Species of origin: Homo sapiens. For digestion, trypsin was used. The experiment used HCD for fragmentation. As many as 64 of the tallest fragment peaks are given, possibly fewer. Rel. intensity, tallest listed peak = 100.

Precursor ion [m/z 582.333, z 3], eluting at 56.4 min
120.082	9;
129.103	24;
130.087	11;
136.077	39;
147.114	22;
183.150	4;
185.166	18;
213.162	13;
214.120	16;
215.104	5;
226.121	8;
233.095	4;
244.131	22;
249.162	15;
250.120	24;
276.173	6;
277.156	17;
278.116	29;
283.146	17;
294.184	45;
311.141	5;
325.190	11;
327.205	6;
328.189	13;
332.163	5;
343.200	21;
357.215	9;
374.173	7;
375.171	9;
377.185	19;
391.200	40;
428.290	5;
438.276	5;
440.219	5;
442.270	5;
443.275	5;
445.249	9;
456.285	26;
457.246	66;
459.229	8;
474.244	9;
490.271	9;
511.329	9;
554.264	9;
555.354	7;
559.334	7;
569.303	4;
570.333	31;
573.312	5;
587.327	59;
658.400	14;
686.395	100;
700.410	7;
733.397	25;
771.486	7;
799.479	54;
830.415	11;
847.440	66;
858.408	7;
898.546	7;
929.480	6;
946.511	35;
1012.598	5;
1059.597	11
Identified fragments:
- 147.114: y1
- 294.184: y2
- 457.246: y3
- 570.333: y4
- 733.397: y5
- 847.440: y6
- 946.511: y7
- 1059.597: y8
- 244.131: b2
- 343.200: b3
- 456.285: b4
- 587.327: b5
- 686.395: b6
- 799.479: b7
- 898.546: b8
- 1012.598: b9
- 129.103: y1-H2O
- 130.087: y1-NH3
- 276.173: y2-H2O
- 277.156: y2-NH3
- 440.219: y3-NH3
- 830.415: y6-NH3
- 929.480: y7-NH3
- 226.121: b2-H2O
- 325.190: b3-H2O
- 438.276: b4-H2O
- 428.290: a4
- 559.334: a5
- 658.400: a6
- 771.486: a7
- 185.166: internal VL-CO
- 213.162: internal VL
- 214.120: internal VN
- 215.104: internal DV
- 250.120: internal NY-CO
- 278.116: internal NY
- 283.146: internal YF-CO
- 311.141: internal YF
- 327.205: internal LVN
- 328.189: internal DVL
- 377.185: internal VNY
- 391.200: internal NYI
- 443.275: internal VLMV
- 459.229: internal DVLM
- 490.271: internal LVNY
- 554.264: internal NYIY
- 120.082: F immonium
- 136.077: Y immonium
ID: KDVLMVLVNYIYFK
Probability correct: 99%
Elemental formula: C85H133N17O20S; Bonds covered: 12 of 13; Protein match: Kallistatin (SERPINA4, P29622); Residues: 203-216; Taxon: Homo sapiens; Residues whose order the peaks leave open: K1-D2